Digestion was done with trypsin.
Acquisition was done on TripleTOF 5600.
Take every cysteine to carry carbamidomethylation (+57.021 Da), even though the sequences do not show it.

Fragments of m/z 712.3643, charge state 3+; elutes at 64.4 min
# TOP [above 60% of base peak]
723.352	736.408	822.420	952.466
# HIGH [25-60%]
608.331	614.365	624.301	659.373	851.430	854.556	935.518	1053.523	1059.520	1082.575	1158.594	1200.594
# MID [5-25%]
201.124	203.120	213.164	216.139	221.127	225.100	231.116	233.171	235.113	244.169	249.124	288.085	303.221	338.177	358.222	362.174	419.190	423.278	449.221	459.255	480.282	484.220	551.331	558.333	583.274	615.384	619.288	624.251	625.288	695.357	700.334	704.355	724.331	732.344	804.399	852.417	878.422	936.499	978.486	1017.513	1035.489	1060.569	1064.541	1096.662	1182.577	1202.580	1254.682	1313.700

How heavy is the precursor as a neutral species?
Using (m/z − 1.00728) × 3, the mass is 2134.071 Da.

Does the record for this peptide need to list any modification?
None.

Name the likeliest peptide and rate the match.
1) SHLGNDVVLFTTDGAGAGYLK | high

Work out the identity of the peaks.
{"225.100": "b2", "249.124": "int(FT)", "338.177": "b3", "362.174": "b7²⁺", "459.255": "b9-H2O²⁺", "480.282": "y4", "608.331": "y6", "700.334": "b13²⁺", "723.352": "b7", "736.408": "y8", "804.399": "b8-H2O", "822.420": "b8", "851.430": "y9", "952.466": "y10", "1053.523": "y11", "1064.541": "b10-H2O", "1082.575": "b10", "1182.577": "y12-H2O", "1200.594": "y12"}